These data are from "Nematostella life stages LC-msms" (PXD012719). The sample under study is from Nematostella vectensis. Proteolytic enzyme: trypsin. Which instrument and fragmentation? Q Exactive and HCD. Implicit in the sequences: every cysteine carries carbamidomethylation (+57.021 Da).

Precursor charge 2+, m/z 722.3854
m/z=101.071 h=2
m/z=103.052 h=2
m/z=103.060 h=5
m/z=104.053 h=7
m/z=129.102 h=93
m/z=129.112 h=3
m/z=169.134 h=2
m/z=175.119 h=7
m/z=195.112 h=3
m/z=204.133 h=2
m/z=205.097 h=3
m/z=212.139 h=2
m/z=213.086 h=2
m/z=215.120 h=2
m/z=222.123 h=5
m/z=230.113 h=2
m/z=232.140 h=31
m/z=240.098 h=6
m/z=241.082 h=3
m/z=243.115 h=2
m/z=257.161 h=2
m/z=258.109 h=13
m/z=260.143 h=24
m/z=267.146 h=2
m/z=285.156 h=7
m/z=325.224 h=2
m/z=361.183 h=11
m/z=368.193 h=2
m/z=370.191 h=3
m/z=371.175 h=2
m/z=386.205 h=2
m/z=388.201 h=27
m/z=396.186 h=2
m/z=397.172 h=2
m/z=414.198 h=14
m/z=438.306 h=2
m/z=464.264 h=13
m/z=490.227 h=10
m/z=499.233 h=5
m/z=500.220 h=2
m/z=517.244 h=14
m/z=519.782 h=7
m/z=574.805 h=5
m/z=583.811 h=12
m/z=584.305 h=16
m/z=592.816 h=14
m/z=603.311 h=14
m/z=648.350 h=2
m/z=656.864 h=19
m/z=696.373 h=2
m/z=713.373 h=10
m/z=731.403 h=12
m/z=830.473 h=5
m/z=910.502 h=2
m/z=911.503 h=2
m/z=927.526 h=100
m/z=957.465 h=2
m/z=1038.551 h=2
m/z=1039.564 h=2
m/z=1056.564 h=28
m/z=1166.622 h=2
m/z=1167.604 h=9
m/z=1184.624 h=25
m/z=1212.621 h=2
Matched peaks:
- 175.119: y1 +R
- 232.140: y2 +G
- 361.183: y3 +E
- 490.227: y4 +E
- 603.311: y5 +I
- 731.403: y6 +K
- 830.473: y7 +V
- 927.526: y8 +P
- 464.264: y8^2+
- 1056.564: y9 +E
- 1184.624: y10 +Q
- 592.816: y10^2+
- 656.864: y11^2+ +K
- 260.143: b2 +MK
- 388.201: b3 +Q
- 517.244: b4 +E
- 1212.621: b10
- 910.502: y8-NH3
- 1038.551: y9-H2O
- 519.782: y9-H2O^2+
- 1166.622: y10-H2O
- 1167.604: y10-NH3
- 583.811: y10-H2O^2+
- 584.305: y10-NH3^2+
- 648.350: y11-NH3^2+
- 243.115: b2-NH3
- 370.191: b3-H2O
- 371.175: b3-NH3
- 499.233: b4-H2O
- 500.220: b4-NH3
- 230.113: int QE-CO
- 240.098: int QE-H2O
- 257.161: int KQ
- 258.109: int QE
- 325.224: int PVK
- 368.193: int KQE-H2O
- 386.205: int KQE
- 438.306: int PVKI
- 101.071: Q immonium
- 104.053: M immonium
- 129.112: R immonium
- 911.503: y8-NH3 iso1
Top hit: MKQEPVKIEEGR
Confidence: 99%
Mods: none
Elemental formula: C61H106N18O20S
Calculated monoisotopic mass: 1442.7551 Da
Precursor error: +0.8 ppm
Backbone bonds with an ion: 11 of 11
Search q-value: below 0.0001
Taxon: Nematostella vectensis
Neutral mass: 1442.756 Da